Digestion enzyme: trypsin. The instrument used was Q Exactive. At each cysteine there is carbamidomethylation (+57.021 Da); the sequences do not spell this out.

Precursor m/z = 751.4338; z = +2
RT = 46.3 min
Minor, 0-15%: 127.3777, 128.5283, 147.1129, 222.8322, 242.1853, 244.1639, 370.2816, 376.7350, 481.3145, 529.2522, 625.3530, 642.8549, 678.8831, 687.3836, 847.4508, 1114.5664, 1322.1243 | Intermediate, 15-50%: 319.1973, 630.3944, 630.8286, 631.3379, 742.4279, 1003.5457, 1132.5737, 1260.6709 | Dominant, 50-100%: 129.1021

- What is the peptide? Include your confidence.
  KIKEGVEEAAKTAK (confidence 99%)

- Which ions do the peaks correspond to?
  y1-H2O+ 129.1021
y11+ 1132.5737
precursor-H2O++ 742.4279
y3+ 319.1973
y12+ 1260.6709
y10+ 1003.5457
b4-H2O+ 481.3145
y13++ 687.3836
y8+ 847.4508
b12++ 642.8549
y1+ 147.1129
y11-H2O+ 1114.5664
b3+ 370.2816
b2+ 242.1853
y13-NH3++ 678.8831

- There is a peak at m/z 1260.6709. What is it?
  Ion: y12+. m/z: 1260.6709. Corresponds to the last 12 residues (KEGVEEAAKTAK), charge 1+.

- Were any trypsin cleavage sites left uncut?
  3 in total, after K1, K3 and K11.

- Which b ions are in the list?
  b2, b3 and b12.

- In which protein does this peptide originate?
  Mitochondrial import inner membrane translocase subunit TIM44 (TIMM44, O43615, Homo sapiens), residues 144 to 157.